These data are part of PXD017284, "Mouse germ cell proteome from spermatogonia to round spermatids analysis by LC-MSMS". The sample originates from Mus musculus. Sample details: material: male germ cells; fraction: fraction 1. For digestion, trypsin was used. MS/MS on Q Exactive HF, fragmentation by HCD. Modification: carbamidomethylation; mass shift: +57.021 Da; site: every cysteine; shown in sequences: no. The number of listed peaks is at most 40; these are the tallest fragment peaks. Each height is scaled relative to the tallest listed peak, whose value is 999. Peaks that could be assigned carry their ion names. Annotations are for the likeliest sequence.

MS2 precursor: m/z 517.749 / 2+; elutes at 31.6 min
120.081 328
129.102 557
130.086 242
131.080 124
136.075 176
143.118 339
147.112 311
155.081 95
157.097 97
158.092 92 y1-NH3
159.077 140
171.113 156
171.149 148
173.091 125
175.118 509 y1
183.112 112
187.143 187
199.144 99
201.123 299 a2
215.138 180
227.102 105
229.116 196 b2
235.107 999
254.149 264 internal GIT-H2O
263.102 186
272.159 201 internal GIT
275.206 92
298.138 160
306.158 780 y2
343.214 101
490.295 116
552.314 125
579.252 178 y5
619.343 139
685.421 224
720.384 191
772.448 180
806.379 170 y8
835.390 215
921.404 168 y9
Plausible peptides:
#1 IDGGITGN[Deamidated]MR 99%
Mods: deamidation on N8 | Intensity explained: 31% | Bond coverage: 5 of 9 | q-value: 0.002 | Protein: Chromodomain-helicase-DNA-binding protein 4 (Chd4, Q6PDQ2) | Residues: 1089-1098 | Neutral mass: 1033.483 Da